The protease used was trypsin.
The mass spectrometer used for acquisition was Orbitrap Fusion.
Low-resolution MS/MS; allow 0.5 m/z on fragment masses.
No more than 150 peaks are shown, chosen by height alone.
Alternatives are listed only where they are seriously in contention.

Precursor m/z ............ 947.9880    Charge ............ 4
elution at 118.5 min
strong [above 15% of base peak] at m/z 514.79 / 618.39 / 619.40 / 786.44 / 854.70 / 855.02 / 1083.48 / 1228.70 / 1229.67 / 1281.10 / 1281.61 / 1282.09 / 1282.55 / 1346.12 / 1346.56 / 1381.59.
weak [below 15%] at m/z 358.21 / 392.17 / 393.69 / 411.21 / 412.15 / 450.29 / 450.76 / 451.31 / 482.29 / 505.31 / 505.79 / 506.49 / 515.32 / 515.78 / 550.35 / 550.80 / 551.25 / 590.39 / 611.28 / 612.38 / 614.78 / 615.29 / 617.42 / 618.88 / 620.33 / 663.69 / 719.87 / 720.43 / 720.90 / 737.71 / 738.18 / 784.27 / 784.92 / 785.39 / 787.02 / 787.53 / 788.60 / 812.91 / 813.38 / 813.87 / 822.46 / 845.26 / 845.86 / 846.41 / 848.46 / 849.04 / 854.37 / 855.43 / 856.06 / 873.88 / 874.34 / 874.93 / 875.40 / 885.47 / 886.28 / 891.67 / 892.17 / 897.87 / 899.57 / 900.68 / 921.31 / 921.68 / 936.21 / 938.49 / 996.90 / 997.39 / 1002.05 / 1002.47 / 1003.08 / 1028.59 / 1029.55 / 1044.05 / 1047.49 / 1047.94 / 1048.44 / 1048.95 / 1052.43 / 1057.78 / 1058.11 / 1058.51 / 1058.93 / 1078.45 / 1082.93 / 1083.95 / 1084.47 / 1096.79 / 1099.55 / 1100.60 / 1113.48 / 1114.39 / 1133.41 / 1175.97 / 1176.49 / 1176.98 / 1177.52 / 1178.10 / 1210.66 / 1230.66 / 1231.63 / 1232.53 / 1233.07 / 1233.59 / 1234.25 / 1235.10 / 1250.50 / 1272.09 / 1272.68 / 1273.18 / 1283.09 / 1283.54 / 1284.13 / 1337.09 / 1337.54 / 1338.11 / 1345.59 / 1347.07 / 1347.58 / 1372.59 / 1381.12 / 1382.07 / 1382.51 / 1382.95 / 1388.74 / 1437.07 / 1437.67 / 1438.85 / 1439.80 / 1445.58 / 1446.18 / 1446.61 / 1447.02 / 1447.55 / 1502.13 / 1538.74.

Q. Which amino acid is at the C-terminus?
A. That is arginine (R).

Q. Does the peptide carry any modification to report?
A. Yes. Reportable: a TMTpro tag on the N-terminus.

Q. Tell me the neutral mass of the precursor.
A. M = (m/z − 1.00728) × 4 = 3787.923 Da.

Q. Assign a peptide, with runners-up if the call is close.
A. (tmtpro)-SLLPALEAEPLWATVFGSQSHHEVTMSYPMR (confidence 99%)

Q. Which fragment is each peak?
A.
392.17 b1
450.29 b6^2
505.31 b2
514.79 b7^2
590.39 a3
618.39 b3
786.44 b5
848.46 b13^2 or y22-H2O^3
854.70 y22^3
873.88 y15^2
885.47 y7
886.28 y7 iso1
899.57 b6
900.68 b6 iso1
1028.59 b7
1029.55 b7 iso1
1047.94 y18^2
1083.48 y19^2
1099.55 b8
1100.60 b8 iso1
1176.49 y20^2
1228.70 b9
1229.67 b9 iso1
1250.50 y10
1281.10 y22^2
1346.12 y23^2
1381.59 y24^2
1438.85 b11
1439.80 b11 iso1

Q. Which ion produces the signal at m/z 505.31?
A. The peak at m/z 505.31 is b2: the first 2 residues (SL), charge 1+.

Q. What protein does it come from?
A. N-sulfoglucosamine sulfohydrolase (SGSH, F7HHZ9), residues 347 to 377; number of other genes with the same peptide: 1.

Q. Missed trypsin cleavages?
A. Missed cleavages: none.

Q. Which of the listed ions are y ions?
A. y7, y10, y15, y18, y19, y20, y22, y23 and y24.